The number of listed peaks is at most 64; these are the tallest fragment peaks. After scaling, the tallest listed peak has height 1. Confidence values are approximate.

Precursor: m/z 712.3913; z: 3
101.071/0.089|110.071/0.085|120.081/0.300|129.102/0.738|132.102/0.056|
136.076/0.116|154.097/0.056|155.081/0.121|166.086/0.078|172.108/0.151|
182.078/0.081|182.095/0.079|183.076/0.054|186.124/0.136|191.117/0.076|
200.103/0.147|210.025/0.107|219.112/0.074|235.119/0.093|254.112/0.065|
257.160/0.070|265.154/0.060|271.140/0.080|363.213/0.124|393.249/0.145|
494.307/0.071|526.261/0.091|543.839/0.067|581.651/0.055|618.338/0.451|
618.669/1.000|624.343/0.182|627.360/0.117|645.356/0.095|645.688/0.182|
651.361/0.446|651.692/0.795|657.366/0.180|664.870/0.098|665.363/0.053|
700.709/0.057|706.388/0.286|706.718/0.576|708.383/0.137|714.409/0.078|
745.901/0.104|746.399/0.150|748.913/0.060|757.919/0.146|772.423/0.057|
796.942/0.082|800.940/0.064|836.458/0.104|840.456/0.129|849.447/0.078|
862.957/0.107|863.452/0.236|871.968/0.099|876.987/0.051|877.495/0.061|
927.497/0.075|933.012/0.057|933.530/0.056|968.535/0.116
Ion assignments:
parent-17^3	706.718
imm. F	120.081
parent-18^3	706.388
b(16)-17^2	863.452
a(2)	172.108
b(14)-17^2	746.399
b(2)	200.103
y(3)	393.249
y(14)^2	840.456
internal PHK	363.213
y(5)	627.360
y(17)^2	968.535
b(16)-18^2	862.957
b(14)-18^2	745.901
b(16)^2	871.968
b(6)-17	526.261
a(1)	101.071
imm. H	110.071
y(13)^2	796.942
b(3)	271.140
b(2)-18	182.095
y(1)	166.086
b(17)-17^2	927.497
internal AGK	257.160
b(3)-17	254.112
y(2)	265.154
y(16)^2	933.012
b(2)-17	183.076
Rank 1: QAAGKSPEDLERLLPHKVF 90%
Modifications: none | Molecular formula: C96H155N27O28 | Error: -0.7 ppm | Bond coverage: 8 of 18 | Protein match: Glucose-6-phosphate isomerase (GPI, P06744) | Species: Homo sapiens | Stretches of unproven order: Q1-A2, G4-K5, P7-L14, P15-H16

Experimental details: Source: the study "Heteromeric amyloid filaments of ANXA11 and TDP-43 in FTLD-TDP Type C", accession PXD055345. Sample origin: Homo sapiens. Experimental condition: material: prefrontal cortex, sarkosyl-insoluble filament extract; clinical group: FTLD-TDP type C; extract: sarkosyl-insoluble, chymotrypsin digest; fraction: 1. Proteolysis was carried out with chymotrypsin. MS instrument: Q Exactive Plus | fragmentation: HCD.